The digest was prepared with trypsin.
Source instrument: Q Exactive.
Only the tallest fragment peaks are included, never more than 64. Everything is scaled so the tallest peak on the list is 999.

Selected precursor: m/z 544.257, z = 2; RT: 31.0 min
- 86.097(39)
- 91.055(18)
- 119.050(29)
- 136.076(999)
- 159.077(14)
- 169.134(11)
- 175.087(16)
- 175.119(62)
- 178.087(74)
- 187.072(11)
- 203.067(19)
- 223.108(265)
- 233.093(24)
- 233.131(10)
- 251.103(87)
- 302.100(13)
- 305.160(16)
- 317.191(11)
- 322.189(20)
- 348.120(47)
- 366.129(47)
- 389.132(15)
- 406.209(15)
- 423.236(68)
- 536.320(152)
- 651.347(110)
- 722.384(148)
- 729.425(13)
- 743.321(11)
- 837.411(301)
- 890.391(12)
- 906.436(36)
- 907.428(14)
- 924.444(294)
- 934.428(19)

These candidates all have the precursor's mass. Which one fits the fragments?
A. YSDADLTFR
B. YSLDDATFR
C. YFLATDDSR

The answer is A. Matched ions (b and y): 10 for A, 7 for B and 2 for C.

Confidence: firm
Peak annotations:
mz,ion
175.12,y1
322.19,y2
423.24,y3
536.32,y4
651.35,y5
722.38,y6
837.41,y7
924.44,y8
251.10,b2
366.13,b3
305.16,y2-NH3
406.21,y3-NH3
906.44,y8-H2O
233.09,b2-H2O
348.12,b3-H2O
223.11,a2
159.08,DA-CO internal
187.07,DA internal
203.07,SD internal
302.10,DAD internal
389.13,SDAD internal
86.10,immonium L/I
136.08,immonium Y
907.43,y8-H2O iso1